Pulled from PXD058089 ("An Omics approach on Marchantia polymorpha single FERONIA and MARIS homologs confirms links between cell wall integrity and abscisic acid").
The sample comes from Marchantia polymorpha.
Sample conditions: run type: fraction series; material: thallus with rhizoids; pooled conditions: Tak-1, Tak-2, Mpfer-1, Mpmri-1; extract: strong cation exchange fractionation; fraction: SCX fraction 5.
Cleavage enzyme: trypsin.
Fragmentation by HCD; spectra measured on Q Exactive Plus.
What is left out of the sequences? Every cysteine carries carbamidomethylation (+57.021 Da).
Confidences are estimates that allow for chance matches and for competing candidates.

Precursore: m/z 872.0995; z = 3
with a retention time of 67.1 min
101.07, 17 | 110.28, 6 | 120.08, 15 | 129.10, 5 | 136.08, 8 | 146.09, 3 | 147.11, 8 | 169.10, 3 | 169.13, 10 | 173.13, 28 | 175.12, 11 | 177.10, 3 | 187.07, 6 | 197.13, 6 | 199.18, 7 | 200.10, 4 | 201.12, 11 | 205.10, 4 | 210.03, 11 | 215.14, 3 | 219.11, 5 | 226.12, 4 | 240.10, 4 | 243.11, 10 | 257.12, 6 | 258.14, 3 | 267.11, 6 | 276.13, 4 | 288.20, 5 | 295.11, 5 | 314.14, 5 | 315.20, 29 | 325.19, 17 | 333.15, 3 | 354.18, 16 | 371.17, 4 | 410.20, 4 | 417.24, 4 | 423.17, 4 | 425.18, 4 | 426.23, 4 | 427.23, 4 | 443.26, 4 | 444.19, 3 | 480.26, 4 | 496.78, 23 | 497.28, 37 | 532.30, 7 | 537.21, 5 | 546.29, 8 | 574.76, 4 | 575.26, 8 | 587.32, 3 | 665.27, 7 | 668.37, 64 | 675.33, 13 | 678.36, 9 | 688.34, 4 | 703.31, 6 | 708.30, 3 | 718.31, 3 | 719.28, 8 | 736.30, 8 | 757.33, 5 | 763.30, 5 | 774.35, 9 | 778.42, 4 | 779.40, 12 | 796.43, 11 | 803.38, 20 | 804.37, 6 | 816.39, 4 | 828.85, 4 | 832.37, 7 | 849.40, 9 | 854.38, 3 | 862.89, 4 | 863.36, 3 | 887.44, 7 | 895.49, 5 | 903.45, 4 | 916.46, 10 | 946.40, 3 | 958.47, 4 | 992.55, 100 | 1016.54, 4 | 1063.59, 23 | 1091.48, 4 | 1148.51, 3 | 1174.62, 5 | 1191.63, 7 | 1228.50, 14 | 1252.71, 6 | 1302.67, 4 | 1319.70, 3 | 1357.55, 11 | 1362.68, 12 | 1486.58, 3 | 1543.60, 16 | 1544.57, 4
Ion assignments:
101.07: immonium Q
120.08: immonium F
129.10: y1-H2O
136.08: immonium Y
147.11: y1
169.10: internal-AP
169.13: internal-PV-CO
177.10: internal-GF-CO
197.13: internal-PV
200.10: internal-QA
201.12: y2-NH3
205.10: internal-GF
226.12: internal-QP
243.11: internal-QN
257.12: internal-QQ
267.11: a2
276.13: internal-FQ
295.11: b2
314.14: internal-NQA
315.20: y3
325.19: internal-PVQ
333.15: internal-QGF
354.18: internal-QPQ
371.17: internal-QNQ
423.17: b3
426.23: y4-NH3
443.26: y4
496.78: y9++
532.30: y10++
537.21: b4
665.27: b5
668.37: y6
678.36: internal-PVQPQQ
719.28: b6-NH3
736.30: b6
779.40: y7-NH3
796.43: y7
832.37: b7-NH3
849.40: b7
895.49: y8
946.40: b9-NH3
992.55: y9
1063.59: y10
1091.48: b10
1148.51: b11
1174.62: y11-NH3
1302.67: y12-NH3
1319.70: y12
Top candidate: YMQNQALGGQGFQQAPVQPQQPAK
Probability correct: 0.99
Modifications: none
Molecular formula: C114H176N34O35S
Theoretical neutral mass: 2613.2758 Da
Precursor error: +0.3 ppm
Cleavages seen: 17 of 23
Source protein: VHS domain-containing protein (AXG93_1276s1050, A0A176WGY4)
Taxon: Marchantia polymorpha
Neutral mass: 2613.277 Da